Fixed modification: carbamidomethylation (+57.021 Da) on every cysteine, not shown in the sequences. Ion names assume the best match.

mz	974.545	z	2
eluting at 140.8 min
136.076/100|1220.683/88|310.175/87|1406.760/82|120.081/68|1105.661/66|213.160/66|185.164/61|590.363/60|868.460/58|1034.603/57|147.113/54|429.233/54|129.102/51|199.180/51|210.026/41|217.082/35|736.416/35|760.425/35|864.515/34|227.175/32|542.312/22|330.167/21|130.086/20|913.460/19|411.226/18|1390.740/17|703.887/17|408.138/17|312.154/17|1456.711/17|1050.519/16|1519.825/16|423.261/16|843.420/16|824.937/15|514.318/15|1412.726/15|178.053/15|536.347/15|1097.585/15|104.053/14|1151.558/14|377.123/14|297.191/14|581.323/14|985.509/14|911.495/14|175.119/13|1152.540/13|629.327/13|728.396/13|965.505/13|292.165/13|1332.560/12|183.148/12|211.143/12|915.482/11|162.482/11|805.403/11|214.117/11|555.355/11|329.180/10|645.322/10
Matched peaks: {"y1 +K": 147.113, "y2 +Y": 310.175, "y3 +L": 423.261, "y4 +L": 536.347, "y6 +AE": 736.416, "y7 +K": 864.515, "y10 +AGI": 1105.661, "y11 +D": 1220.683, "y12 +W": 1406.760, "y12²⁺": 703.887, "y13 +L": 1519.825, "y13²⁺": 760.425, "y14²⁺ +E": 824.937, "y15²⁺ +S": 868.460, "b2 +LV": 213.160, "b4 +SE": 429.233, "b5 +L": 542.312, "b6 +W": 728.396, "b7 +D": 843.420, "b13": 1412.726, "y1-H2O": 129.102, "y1-NH3": 130.086, "y2-H2O": 292.165, "b4-H2O": 411.226, "a2": 185.164, "a5": 514.318, "int. LL-CO": 199.180, "int. SE": 217.082, "int. LL": 227.175, "int. SEL-H2O": 312.154, "int. KAE": 329.180, "int. SEL": 330.167, "immonium Y": 136.076}
Possible sequences:
1. LVSELWDAGIKAELLYK [firm, 99%]
Monoisotopic mass: 1947.0717 Da
Matched intensity: 68%
Bonds covered: 12 of 16
Protein: Histidine--tRNA ligase, cytoplasmic (HARS1, P12081)
Residues: 427-443
Species: Homo sapiens
Neutral mass: 1947.075 Da
Order not fixed by the main ion series: L1-V2, A8-I10, A12-E13

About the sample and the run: The analysed material came from Homo sapiens. The sample: material: UPS1 protein standard spike-in; dose: 600 fmol UPS1; method: Q Exactive shotgun LC-MS/MS. Digested with trypsin. Acquired with HCD fragmentation.